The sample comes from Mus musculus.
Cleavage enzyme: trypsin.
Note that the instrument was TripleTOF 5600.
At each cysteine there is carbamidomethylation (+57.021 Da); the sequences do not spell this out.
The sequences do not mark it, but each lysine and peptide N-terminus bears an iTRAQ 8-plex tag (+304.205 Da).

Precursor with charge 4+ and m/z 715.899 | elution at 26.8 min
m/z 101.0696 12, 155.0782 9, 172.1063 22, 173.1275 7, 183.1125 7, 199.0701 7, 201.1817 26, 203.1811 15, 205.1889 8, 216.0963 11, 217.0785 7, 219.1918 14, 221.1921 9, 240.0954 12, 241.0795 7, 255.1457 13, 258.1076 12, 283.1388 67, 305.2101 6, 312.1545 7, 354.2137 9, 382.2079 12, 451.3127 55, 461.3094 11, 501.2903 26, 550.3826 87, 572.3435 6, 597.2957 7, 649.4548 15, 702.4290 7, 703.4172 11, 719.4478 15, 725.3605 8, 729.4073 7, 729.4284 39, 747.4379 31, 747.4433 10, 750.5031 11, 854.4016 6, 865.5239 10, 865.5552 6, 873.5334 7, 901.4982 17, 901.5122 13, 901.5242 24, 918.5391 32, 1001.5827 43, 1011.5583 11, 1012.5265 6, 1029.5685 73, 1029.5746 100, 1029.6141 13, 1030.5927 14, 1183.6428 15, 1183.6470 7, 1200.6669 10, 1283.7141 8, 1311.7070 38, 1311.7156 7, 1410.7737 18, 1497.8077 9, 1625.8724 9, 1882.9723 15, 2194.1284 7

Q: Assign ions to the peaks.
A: 451.3127 y(1) +K | 550.3826 y(2) +V | 649.4548 y(3) +V | 750.5031 y(4) +T | 865.5239 y(5) +D | 461.3094 b(1) +R | 747.4433 b(5) | 901.5122 b(7) +PG | 1029.5746 b(8) +Q | 1183.6470 b(10) +PG | 1311.7070 b(11) +Q | 1410.7737 b(12) +V | 1497.8077 b(13) +S | 1625.8724 b(14) +Q | 1882.9723 b(16) +QE | 572.3435 b(3)-NH3 | 729.4284 b(5)-H2O | 1011.5583 b(8)-H2O | 2194.1284 b(19)-H2O | 719.4478 a(5) | 1001.5827 a(8) | 1283.7141 a(11) | 216.0963 int(SQ) | 240.0954 int(QE-H2O) | 258.1076 int(QE) | 283.1388 int(PGQ) | 382.2079 int(PGQV) | 597.2957 int(PGQVSQ) | 101.0696 imm(Q) | 305.2101 intact tag

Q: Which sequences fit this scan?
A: RGAGTPGQPGQVSQQELDTVVK
Reliability: confident, 99%

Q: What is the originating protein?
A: Protein ERGIC-53 (Lman1, Q9D0F3), residues 381 to 402.

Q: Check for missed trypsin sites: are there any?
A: The count is 1, after R1.